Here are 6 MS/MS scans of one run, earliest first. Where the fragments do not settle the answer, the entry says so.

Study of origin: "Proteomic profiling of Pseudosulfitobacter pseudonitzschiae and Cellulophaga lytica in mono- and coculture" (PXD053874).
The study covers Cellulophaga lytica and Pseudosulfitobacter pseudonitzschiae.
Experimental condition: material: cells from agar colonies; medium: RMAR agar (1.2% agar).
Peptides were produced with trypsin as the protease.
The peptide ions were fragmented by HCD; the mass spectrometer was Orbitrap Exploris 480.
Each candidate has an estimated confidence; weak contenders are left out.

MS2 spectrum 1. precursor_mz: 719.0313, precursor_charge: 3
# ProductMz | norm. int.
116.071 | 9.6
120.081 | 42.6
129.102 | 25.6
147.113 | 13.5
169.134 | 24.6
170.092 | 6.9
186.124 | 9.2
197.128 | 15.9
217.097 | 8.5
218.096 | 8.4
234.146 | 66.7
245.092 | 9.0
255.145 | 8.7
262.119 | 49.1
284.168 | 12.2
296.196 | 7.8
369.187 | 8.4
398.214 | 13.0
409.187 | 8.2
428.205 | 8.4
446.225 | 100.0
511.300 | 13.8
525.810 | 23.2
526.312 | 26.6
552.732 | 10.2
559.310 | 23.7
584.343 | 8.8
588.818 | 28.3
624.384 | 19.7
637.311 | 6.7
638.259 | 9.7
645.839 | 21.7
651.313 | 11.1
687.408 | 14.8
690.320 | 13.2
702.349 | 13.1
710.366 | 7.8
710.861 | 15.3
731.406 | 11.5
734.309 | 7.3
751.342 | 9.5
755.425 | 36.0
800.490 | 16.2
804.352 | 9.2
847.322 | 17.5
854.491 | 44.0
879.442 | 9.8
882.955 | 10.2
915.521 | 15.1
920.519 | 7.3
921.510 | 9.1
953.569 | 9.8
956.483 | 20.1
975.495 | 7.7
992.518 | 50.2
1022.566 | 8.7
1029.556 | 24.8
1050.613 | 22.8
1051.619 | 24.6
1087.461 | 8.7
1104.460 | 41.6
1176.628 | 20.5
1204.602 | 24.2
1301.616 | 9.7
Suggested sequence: SGIGKMDDQGDPVVMLLNHK with an M+1 precursor 0.99
Fragment ions: 854.491 [y7+]; 1104.460 [b11+]; 755.425 [y6+]; 526.312 [y9++ isotope]; 129.102 [y1-H2O+]; 1051.619 [y9+ isotope]; 525.810 [y9++]; 1050.613 [y9+]; 624.384 [y5+]; 511.300 [y4+]; 147.113 [y1+]; 398.214 [y3+]; 284.168 [y2+]; 552.732 [b11++]; 953.569 [y8+]; 804.352 [b8+]; 296.196 [internal-PVV]

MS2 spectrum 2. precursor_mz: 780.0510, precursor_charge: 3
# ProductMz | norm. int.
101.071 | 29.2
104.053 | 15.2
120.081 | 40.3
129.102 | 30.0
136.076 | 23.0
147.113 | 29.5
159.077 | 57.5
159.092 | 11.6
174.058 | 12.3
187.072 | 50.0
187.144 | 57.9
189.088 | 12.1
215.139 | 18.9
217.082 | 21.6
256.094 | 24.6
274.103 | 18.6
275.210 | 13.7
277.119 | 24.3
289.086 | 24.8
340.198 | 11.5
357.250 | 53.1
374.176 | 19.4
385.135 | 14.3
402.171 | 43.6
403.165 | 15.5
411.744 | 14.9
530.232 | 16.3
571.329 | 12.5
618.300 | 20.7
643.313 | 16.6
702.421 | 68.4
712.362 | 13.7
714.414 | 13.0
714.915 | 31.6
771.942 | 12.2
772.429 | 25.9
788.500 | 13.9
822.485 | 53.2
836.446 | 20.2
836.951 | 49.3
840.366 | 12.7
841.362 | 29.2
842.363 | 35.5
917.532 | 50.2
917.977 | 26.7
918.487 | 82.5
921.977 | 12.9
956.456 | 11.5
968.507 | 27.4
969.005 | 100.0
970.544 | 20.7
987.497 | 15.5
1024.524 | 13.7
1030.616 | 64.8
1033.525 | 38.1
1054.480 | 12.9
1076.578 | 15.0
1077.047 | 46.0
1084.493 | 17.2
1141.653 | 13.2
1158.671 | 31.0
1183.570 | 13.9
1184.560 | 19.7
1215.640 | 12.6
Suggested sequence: TLQQYMDENGGMFPQLHISK with an M+1 precursor 0.40; alternatively TLQQYMDEN[+0.9840]GGMFPQLHISK 0.05
The 1 Da shift has two readings: isotope or deamidation.
Fragment ions (first sequence): 187.144 [a2+]; 822.485 [y7+]; 120.081 [imm F]; 129.102 [y1-H2O+]; 147.113 [y1+]; 101.071 [imm Q]; 136.076 [imm Y]; 215.139 [b2+]; 104.053 [imm M]; 411.744 [y7++]

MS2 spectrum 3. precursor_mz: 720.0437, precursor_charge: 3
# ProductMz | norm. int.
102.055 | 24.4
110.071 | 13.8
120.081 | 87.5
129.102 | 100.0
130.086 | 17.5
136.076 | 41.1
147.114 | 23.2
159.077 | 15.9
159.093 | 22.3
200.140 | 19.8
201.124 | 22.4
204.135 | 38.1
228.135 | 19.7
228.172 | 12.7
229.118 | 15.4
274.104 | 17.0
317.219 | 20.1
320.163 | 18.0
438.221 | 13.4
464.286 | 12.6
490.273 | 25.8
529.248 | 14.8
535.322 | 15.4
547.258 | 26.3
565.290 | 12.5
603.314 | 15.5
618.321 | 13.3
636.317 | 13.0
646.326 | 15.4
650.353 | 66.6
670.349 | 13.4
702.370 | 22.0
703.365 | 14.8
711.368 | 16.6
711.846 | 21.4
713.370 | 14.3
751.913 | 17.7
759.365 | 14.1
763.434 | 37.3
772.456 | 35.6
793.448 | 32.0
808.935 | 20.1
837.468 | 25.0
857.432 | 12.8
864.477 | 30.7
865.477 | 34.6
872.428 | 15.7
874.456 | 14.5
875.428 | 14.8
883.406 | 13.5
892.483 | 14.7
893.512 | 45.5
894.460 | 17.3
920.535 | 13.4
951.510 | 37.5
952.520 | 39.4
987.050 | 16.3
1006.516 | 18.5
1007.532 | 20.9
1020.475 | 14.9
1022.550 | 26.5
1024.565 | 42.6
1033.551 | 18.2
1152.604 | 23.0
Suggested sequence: VKNEFSTSLEASTIDAFIGK with an M+1 precursor 0.99
Fragment ions: 129.102 [y1-H2O+]; 120.081 [imm F]; 650.353 [y6+]; 952.520 [y9+ isotope]; 204.135 [y2+]; 951.510 [y9+]; 763.434 [y7+]; 865.477 [y8+ isotope]; 864.477 [y8+]; 1022.550 [y10+]; 102.055 [imm E]; 147.114 [y1+]; 317.219 [y3+]; 1006.516 [b9+]; 130.086 [y1-NH3+]; 535.322 [y5+]; 875.428 [b8-H2O+]; 438.221 [b8-H2O++]; 618.321 [b5+]; 228.172 [b2+]; 464.286 [y4+]

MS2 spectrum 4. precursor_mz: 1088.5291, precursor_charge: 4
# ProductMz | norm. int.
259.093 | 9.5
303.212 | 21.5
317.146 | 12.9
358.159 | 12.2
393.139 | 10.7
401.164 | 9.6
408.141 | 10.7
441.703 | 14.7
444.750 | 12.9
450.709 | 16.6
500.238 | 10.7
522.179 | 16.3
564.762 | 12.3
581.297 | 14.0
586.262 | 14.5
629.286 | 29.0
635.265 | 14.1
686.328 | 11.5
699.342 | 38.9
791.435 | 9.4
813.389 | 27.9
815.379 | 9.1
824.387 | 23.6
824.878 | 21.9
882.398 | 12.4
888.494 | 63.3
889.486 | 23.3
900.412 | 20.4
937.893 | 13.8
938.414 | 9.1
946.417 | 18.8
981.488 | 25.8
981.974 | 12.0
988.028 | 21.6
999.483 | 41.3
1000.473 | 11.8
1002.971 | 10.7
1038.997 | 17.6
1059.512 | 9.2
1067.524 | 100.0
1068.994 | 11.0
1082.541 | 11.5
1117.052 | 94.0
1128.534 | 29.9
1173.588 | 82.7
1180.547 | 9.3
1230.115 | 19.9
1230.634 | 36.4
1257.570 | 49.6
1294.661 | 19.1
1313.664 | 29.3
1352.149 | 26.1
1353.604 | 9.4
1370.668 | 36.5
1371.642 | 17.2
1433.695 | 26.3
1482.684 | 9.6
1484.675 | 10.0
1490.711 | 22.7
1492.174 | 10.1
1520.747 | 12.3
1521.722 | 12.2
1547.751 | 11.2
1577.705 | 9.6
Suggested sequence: DRENALNSVEEINYDEIIVGDLNDVSTSGNWPPIYDRK with an M+1 precursor 0.99
Fragment ions: 1067.524 [y19++]; 1117.052 [y20++]; 1173.588 [y21++]; 888.494 [y7+]; 1257.570 [b11+]; 999.483 [b9+]; 699.342 [b6+]; 1370.668 [b12+]; 1128.534 [b10+]; 629.286 [b11++]; 813.389 [b7+]; 1433.695 [y12+]; 1352.149 [y24++]; 981.488 [y17++]; 824.387 [b14++]; 1490.711 [y26++]; 303.212 [y2+]; 900.412 [b8+]; 1230.115 [y22++]; 1294.661 [y23++]; 946.417 [b16++]; 1038.997 [y18++]; 450.709 [b8++]; 522.179 [internal-NYDE]; 441.703 [b8-H2O++]; 586.262 [b5+]; 581.297 [y4+]; 937.893 [b16-NH3++]; 444.750 [y7++]; 882.398 [b8-H2O+]; 564.762 [b10++]; 1520.747 [y13+]; 358.159 [internal-VEE]; 500.238 [b9++]; 1002.971 [b17++]; 393.139 [internal-NYD]; 408.141 [internal-YDE]; 1484.675 [b13+]; 259.093 [internal-EE]; 1353.604 [b12-NH3+]; 791.435 [y6+]; 1059.512 [b18++]; 815.379 [b14-H2O++]

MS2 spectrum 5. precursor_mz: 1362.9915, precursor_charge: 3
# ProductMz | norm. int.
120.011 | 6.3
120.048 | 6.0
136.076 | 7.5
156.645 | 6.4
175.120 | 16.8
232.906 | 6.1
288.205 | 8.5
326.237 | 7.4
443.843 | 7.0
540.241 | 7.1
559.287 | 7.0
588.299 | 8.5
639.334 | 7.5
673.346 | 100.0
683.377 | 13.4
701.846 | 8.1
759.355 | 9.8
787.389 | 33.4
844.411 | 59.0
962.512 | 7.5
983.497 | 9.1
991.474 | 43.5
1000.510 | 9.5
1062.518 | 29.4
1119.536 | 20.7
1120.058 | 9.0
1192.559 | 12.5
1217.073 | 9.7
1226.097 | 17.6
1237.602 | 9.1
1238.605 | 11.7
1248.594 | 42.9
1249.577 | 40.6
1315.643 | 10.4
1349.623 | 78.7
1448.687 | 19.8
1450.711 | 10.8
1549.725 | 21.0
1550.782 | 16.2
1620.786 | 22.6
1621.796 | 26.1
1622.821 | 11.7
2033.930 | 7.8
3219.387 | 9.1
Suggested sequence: TLNGTTINNASDLSM[+15.9949]YLLENANVATVTGEAFGNPNC[+71.0371]IR with an M+1 precursor 0.55; alternatively TLNGTTINNASDLSM[+15.9949]YLLENAN[+0.9840]VATVTGEAFGNPNC[+71.0371]IR 0.15; alternatively TLNGTTINNASDLSM[+15.9949]YLLEN[+0.9840]ANVATVTGEAFGNPNC[+71.0371]IR 0.15
The 1 Da shift has two readings: isotope or deamidation.
Fragment ions (first sequence): 673.346 [y5+]; 1349.623 [y12+]; 844.411 [y7+]; 991.474 [y8+]; 1248.594 [y11+]; 787.389 [y6+]; 1062.518 [y9+]; 1621.796 [y15+ isotope]; 1620.786 [y15+]; 1549.725 [b15+]; 1448.687 [y13+]; 175.120 [y1+]; 683.377 [b7-H2O+]; 1315.643 [b13+]; 1000.510 [b10+]; 288.205 [y2+]; 588.299 [b6+]; 136.076 [imm Y]

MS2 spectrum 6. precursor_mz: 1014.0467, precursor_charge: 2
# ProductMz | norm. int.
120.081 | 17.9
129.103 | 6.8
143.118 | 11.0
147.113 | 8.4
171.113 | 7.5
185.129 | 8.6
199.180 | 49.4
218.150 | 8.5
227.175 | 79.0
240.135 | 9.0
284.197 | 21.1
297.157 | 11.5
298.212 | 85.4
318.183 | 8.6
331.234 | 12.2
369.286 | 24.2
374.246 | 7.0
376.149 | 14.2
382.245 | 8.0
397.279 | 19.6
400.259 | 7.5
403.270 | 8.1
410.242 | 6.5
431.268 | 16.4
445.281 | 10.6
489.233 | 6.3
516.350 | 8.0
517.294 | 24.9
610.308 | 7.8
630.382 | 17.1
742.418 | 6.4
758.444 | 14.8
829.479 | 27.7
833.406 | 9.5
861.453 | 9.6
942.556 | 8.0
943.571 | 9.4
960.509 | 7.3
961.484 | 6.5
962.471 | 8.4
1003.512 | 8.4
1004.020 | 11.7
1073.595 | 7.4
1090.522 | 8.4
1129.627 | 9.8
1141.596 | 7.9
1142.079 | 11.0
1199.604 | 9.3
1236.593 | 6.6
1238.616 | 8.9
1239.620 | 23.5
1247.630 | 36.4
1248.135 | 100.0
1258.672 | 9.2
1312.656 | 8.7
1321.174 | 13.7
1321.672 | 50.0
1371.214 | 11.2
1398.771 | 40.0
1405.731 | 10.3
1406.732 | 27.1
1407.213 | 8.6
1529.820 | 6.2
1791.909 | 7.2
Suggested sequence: IGPAASMPLDIVYGFAYLK with an M+1 precursor 0.90
Fragment ions: 1398.771 [y12+]; 120.081 [imm F]; 143.118 [a2+]; 861.453 [y7+]; 147.113 [y1+]; 382.245 [a5+]; 610.308 [b7-H2O+]; 171.113 [b2+]; 1073.595 [y9+]; 960.509 [y8+]; 129.103 [y1-H2O+]; 410.242 [b5+]; 1529.820 [y13+]